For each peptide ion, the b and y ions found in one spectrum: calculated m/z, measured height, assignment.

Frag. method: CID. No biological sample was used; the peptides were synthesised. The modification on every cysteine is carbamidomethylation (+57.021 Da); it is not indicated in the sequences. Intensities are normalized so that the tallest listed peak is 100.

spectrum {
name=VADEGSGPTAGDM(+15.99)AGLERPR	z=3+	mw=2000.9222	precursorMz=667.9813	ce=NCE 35
# mass  Abund  Ion
214.640  1  y3++
272.172  1  y2
279.161  1  y4++
286.140  4  b3
364.214  1  y6++
399.733  1  y7++
415.182  5  b4
428.273  1  y3
472.204  2  b5
473.250  3  y8++
557.315  1  y4
559.236  7  b6
559.275  7  y10++
594.793  3  y11++
616.257  2  b7
645.317  1  y12++
670.399  1  y5
693.843  13  y13++
713.310  1  b8
722.354  21  y14++
727.421  1  y6
765.870  26  y15++
794.381  68  y16++
798.458  1  y7
814.358  1  b9
865.886  1  b18++
885.395  2  b10
914.413  1  b19++
916.416  100  y18++
942.416  1  b11
945.493  1  y8
951.934  17  y19++
1057.443  1  b12
1060.520  1  y9
1117.542  1  y10
1204.479  1  b13
1275.516  1  b14
1289.627  1  y12
1386.679  1  y13
1445.621  1  b16
1574.664  1  b17
}

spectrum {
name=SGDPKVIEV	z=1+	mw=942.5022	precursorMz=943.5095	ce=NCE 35
# mass  Abund  Ion
357.140  1  b4
360.213  1  y3
459.281  1  y4
485.235  4  b5
584.304  22  b6
587.376  1  y5
684.429  100  y6
697.388  34  b7
799.456  1  y7
826.430  25  b8
856.477  1  y8
}

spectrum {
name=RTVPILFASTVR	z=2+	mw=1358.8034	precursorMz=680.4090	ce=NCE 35
# mass  Abund  Ion
258.156  5  b2
274.187  6  y2
357.224  16  b3
375.235  6  y3
397.232  1  y7++
414.261  22  b7++
449.779  19  b8++
454.277  1  b4
462.267  9  y4
493.295  2  b9++
502.300  8  y9++
533.304  10  y5
567.361  32  b5
593.353  1  b11++
602.358  2  y11++
793.457  25  y7
827.514  40  b7
898.551  35  b8
906.541  6  y8
985.583  20  b9
1003.594  100  y9
1086.631  22  b10
1102.662  38  y10
1185.699  70  b11
1203.710  90  y11
}

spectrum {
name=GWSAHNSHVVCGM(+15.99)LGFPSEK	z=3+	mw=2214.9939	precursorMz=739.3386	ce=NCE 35
# mass  Abund  Ion
244.108  6  b2
270.122  1  b5++
276.155  2  y2
304.158  1  y5++
327.143  1  b6++
331.140  4  b3
363.187  9  y3
389.211  1  y7++
402.177  2  b4
439.189  45  b8++
460.240  72  y4
462.728  3  y8++
488.723  100  b9++
491.239  1  y9++
538.257  66  b10++
539.236  25  b5
571.254  18  y10++
607.309  17  y5
618.272  48  b11++
620.789  15  y11++
646.783  13  b12++
653.279  8  b6
664.330  74  y6
670.323  4  y12++
720.301  44  b13++
777.414  60  y7
805.354  34  b15++
839.390  15  y15++
877.370  29  b8
878.888  64  b16++
907.919  49  y16++
924.450  9  y8
976.438  19  b9
981.471  38  y9
986.954  74  y18++
1035.451  17  b19++
1075.507  15  b10
1141.502  60  y10
1235.537  2  b11
1240.570  33  y11
1339.638  7  y12
1476.697  1  y13
1563.729  1  y14
1609.700  1  b15
}

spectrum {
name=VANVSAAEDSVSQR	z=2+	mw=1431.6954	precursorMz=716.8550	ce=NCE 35
# mass  Abund  Ion
285.156  13  b3
303.178  6  y2
384.224  16  b4
390.210  50  y3
410.693  1  y7++
446.212  1  y8++
471.256  8  b5
481.731  1  y9++
489.278  13  y4
525.247  20  y10++
542.293  14  b6
574.781  1  y11++
576.310  19  y5
613.330  13  b7
631.802  12  y12++
667.321  3  y13++
691.337  36  y6
742.373  13  b8
820.380  50  y7
857.400  12  b9
891.417  78  y8
944.432  11  b10
962.454  48  y9
1043.500  21  b11
1049.486  100  y10
1130.532  6  b12
1148.554  9  y11
1258.591  5  b13
1262.597  3  y12
1333.634  1  y13
}

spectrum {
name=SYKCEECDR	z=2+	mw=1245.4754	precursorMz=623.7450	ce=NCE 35
# mass  Abund  Ion
175.119  1  y1
251.103  2  b2
270.118  1  b4++
290.113  3  y4++
290.146  3  y2
354.634  1  y5++
379.198  2  b3
399.160  1  b6++
434.650  2  y6++
450.177  16  y3
479.176  1  b7++
498.697  92  y7++
536.689  2  b8++
539.228  18  b4
579.219  21  y4
580.229  26  y8++
668.271  6  b5
708.262  25  y5
797.313  8  b6
868.292  100  y6
957.344  1  b7
996.387  16  y7
1072.371  11  b8
1159.451  1  y8
}

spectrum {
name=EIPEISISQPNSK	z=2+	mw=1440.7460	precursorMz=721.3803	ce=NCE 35
# mass  Abund  Ion
234.145  1  y2
243.134  1  b2
340.187  2  b3
348.188  1  y3
387.211  1  y7++
445.241  14  y4
469.229  1  b4
487.269  1  y9++
551.791  1  y10++
573.299  4  y5
582.313  3  b5
600.317  100  y11++
656.859  1  y12++
660.331  11  y6
669.345  1  b6
773.415  3  y7
782.429  2  b7
860.447  12  y8
869.461  3  b8
973.531  3  y9
997.520  6  b9
1094.573  1  b10
1102.574  1  y10
1199.627  7  y11
1208.616  1  b11
1295.648  1  b12
1312.711  1  y12
}